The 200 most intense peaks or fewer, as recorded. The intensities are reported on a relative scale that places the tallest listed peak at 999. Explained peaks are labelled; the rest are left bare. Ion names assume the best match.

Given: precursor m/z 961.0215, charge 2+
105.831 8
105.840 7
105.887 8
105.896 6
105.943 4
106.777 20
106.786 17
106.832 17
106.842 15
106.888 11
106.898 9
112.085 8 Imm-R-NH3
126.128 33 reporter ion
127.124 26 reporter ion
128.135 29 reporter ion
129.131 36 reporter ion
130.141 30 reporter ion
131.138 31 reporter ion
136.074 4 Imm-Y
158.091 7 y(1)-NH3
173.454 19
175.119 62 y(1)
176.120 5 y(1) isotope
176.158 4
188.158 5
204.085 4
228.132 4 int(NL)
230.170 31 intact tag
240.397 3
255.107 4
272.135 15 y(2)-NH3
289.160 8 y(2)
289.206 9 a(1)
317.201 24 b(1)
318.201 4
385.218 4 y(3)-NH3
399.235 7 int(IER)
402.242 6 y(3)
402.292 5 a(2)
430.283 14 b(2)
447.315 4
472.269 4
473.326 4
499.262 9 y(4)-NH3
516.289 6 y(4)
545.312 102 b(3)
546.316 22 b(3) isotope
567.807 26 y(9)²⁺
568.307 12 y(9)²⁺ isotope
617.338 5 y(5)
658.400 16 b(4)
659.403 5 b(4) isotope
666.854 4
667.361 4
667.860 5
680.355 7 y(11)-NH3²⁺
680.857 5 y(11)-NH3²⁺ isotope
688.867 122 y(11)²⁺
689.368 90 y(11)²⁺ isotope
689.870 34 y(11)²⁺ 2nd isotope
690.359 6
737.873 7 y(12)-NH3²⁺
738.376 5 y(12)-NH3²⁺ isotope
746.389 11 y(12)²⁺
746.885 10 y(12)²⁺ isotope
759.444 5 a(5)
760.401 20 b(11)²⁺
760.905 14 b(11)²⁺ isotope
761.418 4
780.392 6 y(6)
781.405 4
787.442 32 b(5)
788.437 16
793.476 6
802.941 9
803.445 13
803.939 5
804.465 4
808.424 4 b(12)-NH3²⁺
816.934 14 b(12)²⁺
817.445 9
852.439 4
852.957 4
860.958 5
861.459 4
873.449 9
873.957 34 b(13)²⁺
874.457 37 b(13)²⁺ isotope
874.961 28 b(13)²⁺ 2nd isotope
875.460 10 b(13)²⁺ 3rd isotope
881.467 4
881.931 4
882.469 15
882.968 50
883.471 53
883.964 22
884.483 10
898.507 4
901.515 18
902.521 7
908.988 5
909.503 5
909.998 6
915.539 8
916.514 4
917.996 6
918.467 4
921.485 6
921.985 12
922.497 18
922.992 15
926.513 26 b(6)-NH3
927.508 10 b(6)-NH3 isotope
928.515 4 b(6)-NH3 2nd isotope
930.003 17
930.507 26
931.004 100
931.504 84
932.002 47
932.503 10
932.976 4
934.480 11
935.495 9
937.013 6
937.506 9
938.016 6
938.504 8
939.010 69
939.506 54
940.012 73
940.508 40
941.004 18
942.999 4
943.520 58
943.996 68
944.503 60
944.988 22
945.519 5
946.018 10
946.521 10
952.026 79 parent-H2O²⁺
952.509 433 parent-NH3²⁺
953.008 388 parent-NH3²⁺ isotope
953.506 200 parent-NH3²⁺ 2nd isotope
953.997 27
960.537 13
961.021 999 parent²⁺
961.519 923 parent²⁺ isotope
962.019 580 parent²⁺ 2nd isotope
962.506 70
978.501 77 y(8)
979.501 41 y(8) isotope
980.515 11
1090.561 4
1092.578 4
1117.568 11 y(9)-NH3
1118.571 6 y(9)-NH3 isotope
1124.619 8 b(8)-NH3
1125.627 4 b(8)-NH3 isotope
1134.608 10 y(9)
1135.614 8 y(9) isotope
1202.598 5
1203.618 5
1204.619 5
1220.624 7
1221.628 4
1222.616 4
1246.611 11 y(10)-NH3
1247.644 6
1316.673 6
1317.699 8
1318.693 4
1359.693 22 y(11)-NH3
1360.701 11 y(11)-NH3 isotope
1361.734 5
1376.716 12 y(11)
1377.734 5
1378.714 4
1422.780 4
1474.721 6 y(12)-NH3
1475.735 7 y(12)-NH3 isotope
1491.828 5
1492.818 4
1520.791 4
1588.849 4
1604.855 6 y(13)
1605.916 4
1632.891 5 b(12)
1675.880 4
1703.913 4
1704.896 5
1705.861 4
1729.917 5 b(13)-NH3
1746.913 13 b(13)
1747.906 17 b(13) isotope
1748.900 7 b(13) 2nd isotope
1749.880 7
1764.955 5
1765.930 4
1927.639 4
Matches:
1) [TMT6plex]-SLDIERPTYTNLNR (prob. 0.99)
Calculated mass: 1920.0268 Da; Precursor error: +0.9 ppm; Bonds covered: 12 of 13; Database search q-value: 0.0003

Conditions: Sampled organism(s): Arabidopsis thaliana. Sample conditions: material: seedling. The protease used was trypsin. Fragmentation was carried out by HCD, with Q Exactive as the instrument.